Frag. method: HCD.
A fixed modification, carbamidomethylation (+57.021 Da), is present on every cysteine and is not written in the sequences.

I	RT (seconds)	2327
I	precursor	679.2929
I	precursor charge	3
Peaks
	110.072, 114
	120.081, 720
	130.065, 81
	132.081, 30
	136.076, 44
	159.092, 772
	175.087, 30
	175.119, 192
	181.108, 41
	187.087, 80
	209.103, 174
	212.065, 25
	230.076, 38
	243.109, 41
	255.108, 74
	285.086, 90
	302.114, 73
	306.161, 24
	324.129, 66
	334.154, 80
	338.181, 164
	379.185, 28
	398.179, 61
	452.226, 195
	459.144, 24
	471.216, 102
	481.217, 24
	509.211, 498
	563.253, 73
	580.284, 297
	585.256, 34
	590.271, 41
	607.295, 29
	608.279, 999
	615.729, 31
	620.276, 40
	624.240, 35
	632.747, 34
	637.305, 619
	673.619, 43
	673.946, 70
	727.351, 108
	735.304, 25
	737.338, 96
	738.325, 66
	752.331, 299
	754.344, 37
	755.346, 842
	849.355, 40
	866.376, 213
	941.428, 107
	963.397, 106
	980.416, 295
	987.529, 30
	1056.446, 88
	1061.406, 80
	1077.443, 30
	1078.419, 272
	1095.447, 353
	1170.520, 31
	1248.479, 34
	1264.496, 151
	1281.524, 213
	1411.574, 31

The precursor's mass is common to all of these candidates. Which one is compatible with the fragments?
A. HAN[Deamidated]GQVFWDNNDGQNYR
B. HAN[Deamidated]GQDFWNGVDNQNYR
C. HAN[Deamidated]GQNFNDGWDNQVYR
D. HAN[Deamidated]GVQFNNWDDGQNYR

Final answer: A, HAN[Deamidated]GQVFWDNNDGQNYR.

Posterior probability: 98%
Fragment matches: 110.072 is immonium H | 120.081 is immonium F | 136.076 is immonium Y | 159.092 is immonium W | 175.119 is y1 | 181.108 is a2 | 209.103 is b2 | 230.076 is int. DN | 243.109 is int. QN | 255.108 is b5 2+ | 302.114 is int. WD | 306.161 is int. FW-CO | 324.129 is b3 | 334.154 is int. FW | 338.181 is y2 | 452.226 is y3 | 459.144 is int. DNND | 471.216 is b8 2+ | 481.217 is a5 | 509.211 is b5 | 563.253 is y4-NH3 | 580.284 is y4 | 590.271 is b6-H2O | 608.279 is b6 | 620.276 is y5-NH3 | 632.747 is y10-NH3 2+ | 637.305 is y5 | 673.619 is precursor-NH3 3+ | 727.351 is a7 | 735.304 is y6-NH3 | 737.338 is b7-H2O | 738.325 is b7-NH3 | 752.331 is y6 | 755.346 is b7 | 849.355 is y7-NH3 | 866.376 is y7 | 941.428 is b8 | 963.397 is y8-NH3 | 980.416 is y8 | 1056.446 is b9 | 1077.443 is y9-H2O | 1078.419 is y9-NH3 | 1095.447 is y9 | 1264.496 is y10-NH3 | 1281.524 is y10 | 1411.574 is y11-NH3